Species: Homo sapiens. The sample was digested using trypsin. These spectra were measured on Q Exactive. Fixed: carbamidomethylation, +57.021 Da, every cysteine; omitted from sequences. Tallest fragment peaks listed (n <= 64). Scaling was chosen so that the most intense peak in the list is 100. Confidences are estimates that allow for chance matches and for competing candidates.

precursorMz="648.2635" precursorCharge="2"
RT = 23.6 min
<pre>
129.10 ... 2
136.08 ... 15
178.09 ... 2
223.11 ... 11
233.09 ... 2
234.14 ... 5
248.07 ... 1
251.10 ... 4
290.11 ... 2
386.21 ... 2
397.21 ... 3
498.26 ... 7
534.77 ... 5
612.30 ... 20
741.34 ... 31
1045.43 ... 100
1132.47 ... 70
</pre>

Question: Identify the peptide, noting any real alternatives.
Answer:
1. YSGSCENTYSK (0.99)

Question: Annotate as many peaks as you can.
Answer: 1045.43 is y9, 1132.47 is y10, 741.34 is y6, 612.30 is y5, 136.08 is Y immonium, 223.11 is a2, 498.26 is y4, 234.14 is y2, 251.10 is b2, 397.21 is y3, 290.11 is b3-H2O, 129.10 is y1-H2O, 233.09 is b2-H2O, 248.07 is SC internal

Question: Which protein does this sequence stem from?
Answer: Laminin subunit gamma-1 (LAMC1, P11047), residues 178 to 188.

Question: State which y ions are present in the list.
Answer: y2, y3, y4, y5, y6, y9 and y10.

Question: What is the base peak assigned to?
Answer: You are looking at y9 at m/z 1045.43, which corresponds to the last 9 residues (GSCENTYSK), charge 1+.

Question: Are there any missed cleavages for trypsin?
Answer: The peptide contains none.